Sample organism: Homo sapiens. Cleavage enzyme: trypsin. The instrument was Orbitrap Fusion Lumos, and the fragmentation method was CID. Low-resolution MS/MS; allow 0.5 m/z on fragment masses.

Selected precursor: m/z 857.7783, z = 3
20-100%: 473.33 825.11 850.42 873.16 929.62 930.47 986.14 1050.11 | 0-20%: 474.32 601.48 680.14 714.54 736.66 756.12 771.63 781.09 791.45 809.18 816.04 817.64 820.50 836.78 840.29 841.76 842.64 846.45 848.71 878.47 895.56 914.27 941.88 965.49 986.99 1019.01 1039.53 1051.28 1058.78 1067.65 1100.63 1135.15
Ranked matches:
#1 (+229.16)-MFTAGIDLMDM(+15.99)ASDILQPK(+229.16) (50%)
#2 (+229.16)-MFTAGIDLM(+15.99)DMASDILQPK(+229.16) (40%)
Protein match: Delta(3,5)-Delta(2,4)-dienoyl-CoA isomerase, mitochondrial (ECH1, Q13011)
Protein positions: 113-131
Protein's organism: Homo sapiens
Peak assignments for the leading candidate:
y2: 473.33
b16^2+: 986.14
b15^2+: 929.62
b17^2+: 1050.11
b14^2+: 873.16
b6: 850.42
y2 13C: 474.32
y3: 601.48
y4: 714.54
b11^2+: 736.66
y8: 1100.63
b7: 965.49